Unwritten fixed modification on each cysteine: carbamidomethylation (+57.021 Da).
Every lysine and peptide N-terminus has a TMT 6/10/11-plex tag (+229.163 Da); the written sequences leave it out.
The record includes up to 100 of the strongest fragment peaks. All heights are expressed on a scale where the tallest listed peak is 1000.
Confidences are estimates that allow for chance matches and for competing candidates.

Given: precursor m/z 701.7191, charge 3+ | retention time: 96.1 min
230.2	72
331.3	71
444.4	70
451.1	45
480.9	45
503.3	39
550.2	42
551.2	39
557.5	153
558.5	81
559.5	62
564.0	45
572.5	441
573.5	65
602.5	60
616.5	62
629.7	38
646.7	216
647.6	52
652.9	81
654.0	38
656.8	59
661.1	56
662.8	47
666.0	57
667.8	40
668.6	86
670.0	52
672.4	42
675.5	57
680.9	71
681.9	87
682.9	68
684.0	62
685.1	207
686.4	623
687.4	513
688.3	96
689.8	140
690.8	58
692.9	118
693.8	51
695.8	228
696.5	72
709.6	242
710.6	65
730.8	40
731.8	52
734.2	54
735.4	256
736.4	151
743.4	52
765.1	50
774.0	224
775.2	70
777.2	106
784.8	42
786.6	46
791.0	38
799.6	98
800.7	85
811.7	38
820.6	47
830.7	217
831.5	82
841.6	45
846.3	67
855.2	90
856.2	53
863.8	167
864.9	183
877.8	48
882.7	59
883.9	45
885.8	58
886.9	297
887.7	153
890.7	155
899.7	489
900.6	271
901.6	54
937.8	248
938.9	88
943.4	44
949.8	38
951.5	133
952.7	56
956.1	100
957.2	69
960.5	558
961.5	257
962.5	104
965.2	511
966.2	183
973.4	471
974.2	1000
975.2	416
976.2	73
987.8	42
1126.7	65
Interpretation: TILEITSRPQPSSSAMR
Reliability: 99%
Modified residues: only the fixed ones; Monoisotopic mass: 2102.1357 Da; Mass error: -0.1 ppm; Matched intensity: 43%; Backbone bonds with an ion: 13 of 16; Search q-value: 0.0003; Protein's organism: Homo sapiens; Observed mass: 2102.135 Da; Order not fixed by the main ion series: P9-Q10, P11-S12, S14-A15
Annotation:
  331.3 b1
  444.4 b2
  480.9 y9^2
  557.5 b3
  572.5 b8^2
  602.5 y11^2
  652.9 y12^2
  685.1 b10^2
  686.4 b4
  695.8 parent-18^3
  709.6 y13^2
  735.4 y7
  736.4 y7+i
  774.0 y14^2
  777.2 b12^2
  799.6 b5
  820.6 b13^2
  830.7 y15^2
  855.2 b14-18^2
  886.9 y16^2
  890.7 b15-18^2
  899.7 b15^2
  956.1 b16-18^2
  960.5 y9
  961.5 y9+i
  965.2 b16^2
  987.8 b7

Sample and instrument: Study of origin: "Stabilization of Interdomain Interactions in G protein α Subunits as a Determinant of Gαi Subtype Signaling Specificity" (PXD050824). Species of origin: Homo sapiens. Enzyme: trypsin. MS/MS on Orbitrap Fusion, fragmentation by CID. Fragment masses are of low resolution, good to about 0.5 m/z.